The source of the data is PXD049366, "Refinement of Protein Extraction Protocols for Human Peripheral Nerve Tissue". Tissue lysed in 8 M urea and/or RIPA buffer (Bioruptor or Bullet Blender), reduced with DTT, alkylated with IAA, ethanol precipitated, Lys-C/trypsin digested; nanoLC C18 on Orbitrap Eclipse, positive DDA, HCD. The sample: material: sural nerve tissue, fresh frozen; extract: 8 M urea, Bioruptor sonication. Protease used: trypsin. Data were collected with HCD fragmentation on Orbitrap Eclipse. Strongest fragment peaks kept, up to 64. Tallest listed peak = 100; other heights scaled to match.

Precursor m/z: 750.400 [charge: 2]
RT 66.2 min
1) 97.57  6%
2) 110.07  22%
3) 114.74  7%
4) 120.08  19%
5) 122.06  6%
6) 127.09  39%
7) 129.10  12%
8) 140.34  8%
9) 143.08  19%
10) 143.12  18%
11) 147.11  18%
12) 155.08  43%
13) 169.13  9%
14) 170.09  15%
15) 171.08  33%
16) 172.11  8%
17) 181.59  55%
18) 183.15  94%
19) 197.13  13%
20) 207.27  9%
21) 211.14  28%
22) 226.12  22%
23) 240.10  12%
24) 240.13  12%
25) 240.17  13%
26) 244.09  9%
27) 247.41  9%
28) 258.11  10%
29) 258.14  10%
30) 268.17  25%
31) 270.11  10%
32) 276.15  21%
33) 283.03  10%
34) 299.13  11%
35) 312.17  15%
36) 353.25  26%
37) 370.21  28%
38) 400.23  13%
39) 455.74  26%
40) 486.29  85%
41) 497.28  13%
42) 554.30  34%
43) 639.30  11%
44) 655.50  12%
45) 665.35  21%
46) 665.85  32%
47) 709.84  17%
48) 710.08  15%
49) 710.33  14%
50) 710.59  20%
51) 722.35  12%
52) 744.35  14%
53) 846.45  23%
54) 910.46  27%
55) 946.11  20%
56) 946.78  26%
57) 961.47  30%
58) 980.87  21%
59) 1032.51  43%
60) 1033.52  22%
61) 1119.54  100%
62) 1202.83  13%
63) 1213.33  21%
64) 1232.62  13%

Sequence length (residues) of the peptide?
A total of 15 residues.

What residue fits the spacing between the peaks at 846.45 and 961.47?
Gap: 115.02 | Match: aspartate (D) | Residue mass: 115.03

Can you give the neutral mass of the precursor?
1498.785 Da, found by subtracting 1.00728 from the m/z and multiplying the difference by 2.

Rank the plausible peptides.
LGPISADSTTAPLEK (confident, 99%)

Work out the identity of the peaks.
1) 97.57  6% [?]
2) 110.07  22% [?]
3) 114.74  7% [?]
4) 120.08  19% [?]
5) 122.06  6% [?]
6) 127.09  39% [?]
7) 129.10  12% [y1-H2O]
8) 140.34  8% [?]
9) 143.08  19% [?]
10) 143.12  18% [a2]
11) 147.11  18% [y1]
12) 155.08  43% [?]
13) 169.13  9% [?]
14) 170.09  15% [?]
15) 171.08  33% [?]
16) 172.11  8% [?]
17) 181.59  55% [?]
18) 183.15  94% [?]
19) 197.13  13% [?]
20) 207.27  9% [?]
21) 211.14  28% [?]
22) 226.12  22% [?]
23) 240.10  12% [?]
24) 240.13  12% [?]
25) 240.17  13% [a3]
26) 244.09  9% [?]
27) 247.41  9% [?]
28) 258.11  10% [?]
29) 258.14  10% [y2-H2O]
30) 268.17  25% [b3]
31) 270.11  10% [?]
32) 276.15  21% [y2]
33) 283.03  10% [?]
34) 299.13  11% [?]
35) 312.17  15% [?]
36) 353.25  26% [?]
37) 370.21  28% [?]
38) 400.23  13% [?]
39) 455.74  26% [?]
40) 486.29  85% [y4]
41) 497.28  13% [?]
42) 554.30  34% [?]
43) 639.30  11% [?]
44) 655.50  12% [?]
45) 665.35  21% [y13++]
46) 665.85  32% [y13++ isotope]
47) 709.84  17% [?]
48) 710.08  15% [?]
49) 710.33  14% [?]
50) 710.59  20% [?]
51) 722.35  12% [?]
52) 744.35  14% [?]
53) 846.45  23% [y8]
54) 910.46  27% [?]
55) 946.11  20% [?]
56) 946.78  26% [?]
57) 961.47  30% [y9]
58) 980.87  21% [?]
59) 1032.51  43% [y10]
60) 1033.52  22% [?]
61) 1119.54  100% [y11]
62) 1202.83  13% [?]
63) 1213.33  21% [?]
64) 1232.62  13% [y12]

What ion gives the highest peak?
The signal at m/z 1119.54 is annotated y11: the last 11 residues (SADSTTAPLEK), charge 1+.

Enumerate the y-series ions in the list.
y1, y2, y4, y8, y9, y10, y11, y12 and y13.